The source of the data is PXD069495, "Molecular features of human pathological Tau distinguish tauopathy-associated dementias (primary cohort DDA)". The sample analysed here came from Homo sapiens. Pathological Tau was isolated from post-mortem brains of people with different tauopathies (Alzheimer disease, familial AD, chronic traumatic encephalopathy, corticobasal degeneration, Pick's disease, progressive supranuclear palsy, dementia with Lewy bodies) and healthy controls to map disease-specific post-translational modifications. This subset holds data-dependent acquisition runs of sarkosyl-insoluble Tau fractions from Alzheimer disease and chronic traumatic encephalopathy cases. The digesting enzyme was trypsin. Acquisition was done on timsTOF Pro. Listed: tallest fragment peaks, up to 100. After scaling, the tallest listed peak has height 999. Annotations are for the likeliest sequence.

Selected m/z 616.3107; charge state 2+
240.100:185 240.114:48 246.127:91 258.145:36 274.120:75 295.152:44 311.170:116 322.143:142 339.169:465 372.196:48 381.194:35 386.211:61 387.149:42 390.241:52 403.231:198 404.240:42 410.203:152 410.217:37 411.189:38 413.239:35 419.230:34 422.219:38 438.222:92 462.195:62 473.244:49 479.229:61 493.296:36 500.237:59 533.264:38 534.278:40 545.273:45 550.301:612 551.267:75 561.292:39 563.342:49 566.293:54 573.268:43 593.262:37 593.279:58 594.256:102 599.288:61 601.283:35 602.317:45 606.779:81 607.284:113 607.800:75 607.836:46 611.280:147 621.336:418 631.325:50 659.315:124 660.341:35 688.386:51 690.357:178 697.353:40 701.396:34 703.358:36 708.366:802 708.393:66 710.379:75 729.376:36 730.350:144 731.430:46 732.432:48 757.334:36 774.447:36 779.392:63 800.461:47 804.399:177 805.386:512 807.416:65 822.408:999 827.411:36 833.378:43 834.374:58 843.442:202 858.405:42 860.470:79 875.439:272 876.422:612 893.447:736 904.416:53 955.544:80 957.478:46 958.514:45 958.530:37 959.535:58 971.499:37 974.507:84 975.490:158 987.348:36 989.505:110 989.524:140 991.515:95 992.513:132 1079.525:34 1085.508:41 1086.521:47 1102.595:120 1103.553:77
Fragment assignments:
y7 822.408
y6 708.366
y8 893.447
y8-NH3 876.422
y4 550.301
y7-NH3 805.386
b3 339.169
y5 621.336
y8-H2O 875.439
y3 403.231
b2 240.100
y6-H2O 690.357
y7-H2O 804.399
y9-NH3 975.490
b4 410.203
b6 611.280
b3-NH3 322.143
y9 992.513
y5++ 311.170
b6-NH3 594.256
y8-H2O++ 438.222
y9-H2O 974.507
y10-NH3 1103.553
precursor-NH3++ 607.800
y3-NH3 386.211
y4-NH3 533.264
b6-H2O 593.262
Sequence: [-18.0106]-EQVANSAFVER
Match probability: 0.75
Not ruled out: anything else (0.25)